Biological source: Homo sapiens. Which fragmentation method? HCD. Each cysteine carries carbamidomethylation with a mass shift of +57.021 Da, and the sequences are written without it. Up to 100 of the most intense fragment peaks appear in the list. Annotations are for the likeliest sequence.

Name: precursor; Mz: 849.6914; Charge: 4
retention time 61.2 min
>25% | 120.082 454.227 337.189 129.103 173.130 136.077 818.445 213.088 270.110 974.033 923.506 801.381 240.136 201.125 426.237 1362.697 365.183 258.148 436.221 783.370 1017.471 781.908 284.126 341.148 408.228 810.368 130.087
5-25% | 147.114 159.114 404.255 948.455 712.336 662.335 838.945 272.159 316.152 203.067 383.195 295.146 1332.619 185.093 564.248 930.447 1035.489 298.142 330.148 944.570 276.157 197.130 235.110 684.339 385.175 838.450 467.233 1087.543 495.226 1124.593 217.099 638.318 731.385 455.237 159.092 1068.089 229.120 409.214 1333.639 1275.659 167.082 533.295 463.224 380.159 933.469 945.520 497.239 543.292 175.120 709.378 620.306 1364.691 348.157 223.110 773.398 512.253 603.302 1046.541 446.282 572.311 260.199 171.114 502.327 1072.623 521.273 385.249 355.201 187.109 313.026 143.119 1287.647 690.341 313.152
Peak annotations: {"147.114": "y1 +K", "276.157": "y2 +E", "404.255": "y3 +K", "533.295": "y4 +E", "662.335": "y5 +E", "818.445": "y6 +R", "933.469": "y7 +D", "467.233": "y7(2+)", "1046.541": "y8 +L", "1275.659": "y10 +TQ", "1362.697": "y11 +S", "731.385": "y12(2+) +V", "781.908": "y13(2+) +T", "838.450": "y14(2+) +L", "923.506": "y16(2+) +GI", "974.033": "y17(2+) +T", "1124.593": "y20(2+) +DSV", "171.114": "b2 +LG", "383.195": "b4 +PD", "454.227": "b5 +A", "638.318": "b7 +PS", "801.381": "b8 +Y", "948.455": "b9 +F", "1035.489": "b10 +S", "129.103": "y1-18", "130.087": "y1-17", "258.148": "y2-18", "773.398": "y13-17(2+)", "365.183": "b4-18", "436.221": "b5-18", "620.306": "b7-18", "783.370": "b8-18", "930.447": "b9-18", "1017.471": "b10-18", "1332.619": "b13-18", "143.119": "a2", "355.201": "a4", "426.237": "a5", "159.114": "internal SV-28", "167.082": "internal PS-18", "173.130": "internal SL-28", "185.093": "internal PS", "187.109": "internal SV", "201.125": "internal SL", "203.067": "internal DS", "213.088": "internal PD", "217.099": "internal FS-18", "229.120": "internal LD", "235.110": "internal FS", "270.110": "internal GPD", "284.126": "internal PDA", "298.142": "internal SLD-18", "316.152": "internal SLD", "330.148": "internal PSY-18", "341.148": "internal GPDA", "348.157": "internal PSY", "385.249": "internal TGIL", "463.224": "internal FSLD", "495.226": "internal PSYF", "543.292": "internal REEK", "120.082": "F immonium", "136.077": "Y immonium", "838.945": "y14(2+) isotope"}
Possible peptides: {"LGPDAPSYFSLDSVTGILTVSTQLDREEKEK": "99%"}
Elemental formula: C149H239N37O53 | Monoisotopic mass: 3394.7144 Da | Precursor error: +6.5 ppm | Cleavages seen: 23 of 30 | Species: Homo sapiens | Neutral mass: 3394.736 Da | Residues whose order the peaks leave open: L1-G2, P3-D4, P6-S7, D12-V14, G16-I17, T22-Q23